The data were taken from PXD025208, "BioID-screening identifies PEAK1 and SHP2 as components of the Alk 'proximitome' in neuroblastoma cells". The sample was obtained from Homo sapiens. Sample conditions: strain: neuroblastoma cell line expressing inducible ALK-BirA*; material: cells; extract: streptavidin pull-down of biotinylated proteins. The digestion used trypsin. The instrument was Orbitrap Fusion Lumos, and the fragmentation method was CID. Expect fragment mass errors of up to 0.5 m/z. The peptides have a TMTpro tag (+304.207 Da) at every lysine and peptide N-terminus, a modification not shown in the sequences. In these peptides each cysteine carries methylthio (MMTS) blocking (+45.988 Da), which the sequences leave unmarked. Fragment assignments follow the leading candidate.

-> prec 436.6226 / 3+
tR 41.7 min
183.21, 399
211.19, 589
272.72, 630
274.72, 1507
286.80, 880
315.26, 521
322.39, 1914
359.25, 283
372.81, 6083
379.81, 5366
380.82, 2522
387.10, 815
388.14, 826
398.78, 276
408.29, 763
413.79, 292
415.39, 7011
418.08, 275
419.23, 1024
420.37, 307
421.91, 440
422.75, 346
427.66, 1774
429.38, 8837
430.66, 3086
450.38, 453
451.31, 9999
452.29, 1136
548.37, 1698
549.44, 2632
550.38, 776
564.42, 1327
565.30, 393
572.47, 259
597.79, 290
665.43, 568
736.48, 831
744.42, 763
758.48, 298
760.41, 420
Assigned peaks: {"451.31": "y1+ +K", "564.42": "y2+ +L", "665.43": "y3+ +T", "736.48": "y4+ +A", "572.47": "b3+ +VPA", "286.80": "b3++", "322.39": "b4++ +A", "744.42": "b5+ +T", "372.81": "b5++", "429.38": "b6++ +L", "430.66": "p-H2O+++", "452.29": "y1+ M+1", "565.30": "y2+ M+1"}
Interpretation: VPAATLK
Match confidence: 98%
Precursor error: -0.8 ppm; Backbone bonds with an ion: 4 of 6; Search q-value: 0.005; Protein: Ubiquitin carboxyl-terminal hydrolase 49 (USP49, Q70CQ1); Position in protein: 235-241; Species: Homo sapiens; Measured neutral mass: 1306.846 Da